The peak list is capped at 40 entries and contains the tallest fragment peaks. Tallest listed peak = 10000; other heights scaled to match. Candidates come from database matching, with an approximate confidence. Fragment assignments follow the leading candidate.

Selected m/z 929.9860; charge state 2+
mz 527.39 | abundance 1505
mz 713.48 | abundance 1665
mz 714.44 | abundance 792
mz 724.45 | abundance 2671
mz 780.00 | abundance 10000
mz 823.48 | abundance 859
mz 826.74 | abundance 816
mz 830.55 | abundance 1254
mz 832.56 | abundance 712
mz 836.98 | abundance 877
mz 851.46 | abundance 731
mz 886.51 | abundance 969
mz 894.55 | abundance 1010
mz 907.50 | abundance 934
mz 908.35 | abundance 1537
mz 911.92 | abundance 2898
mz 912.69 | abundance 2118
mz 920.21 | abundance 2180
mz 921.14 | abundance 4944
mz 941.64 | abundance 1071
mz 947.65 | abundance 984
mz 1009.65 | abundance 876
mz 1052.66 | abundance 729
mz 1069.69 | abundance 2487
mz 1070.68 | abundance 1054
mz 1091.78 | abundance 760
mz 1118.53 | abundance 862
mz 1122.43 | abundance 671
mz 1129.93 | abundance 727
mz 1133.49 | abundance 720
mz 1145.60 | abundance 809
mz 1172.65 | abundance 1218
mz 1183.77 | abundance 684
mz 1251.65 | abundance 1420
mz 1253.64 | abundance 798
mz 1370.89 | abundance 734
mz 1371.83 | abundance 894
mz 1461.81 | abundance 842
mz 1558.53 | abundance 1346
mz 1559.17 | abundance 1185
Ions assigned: 724.45 [y5], 780.00 [y13²⁺], 823.48 [y6], 830.55 [y14²⁺], 832.56 [b8-H2O], 894.55 [y7], 921.14 [prec-H2O²⁺], 947.65 [b9-H2O], 1009.65 [y8], 1118.53 [b11-NH3], 1122.43 [y9], 1251.65 [y10], 1461.81 [y12]
Shortlist: {"QATPPIELDAVWEDIR[Label:13C(6)]": "confident, 99%"}
Chemical formula: C77[13C]6H129N21O27; Precursor mass error: +0.3 ppm; Bond coverage: 9 of 15; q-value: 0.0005; Precursor neutral mass: 1857.957 Da

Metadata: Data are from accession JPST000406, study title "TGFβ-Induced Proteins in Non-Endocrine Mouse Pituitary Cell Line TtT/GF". The biological source of the sample is Mus musculus. The protease here was trypsin. Spectra from LTQ Orbitrap. The fragment scans are low resolution (about ±0.5 m/z).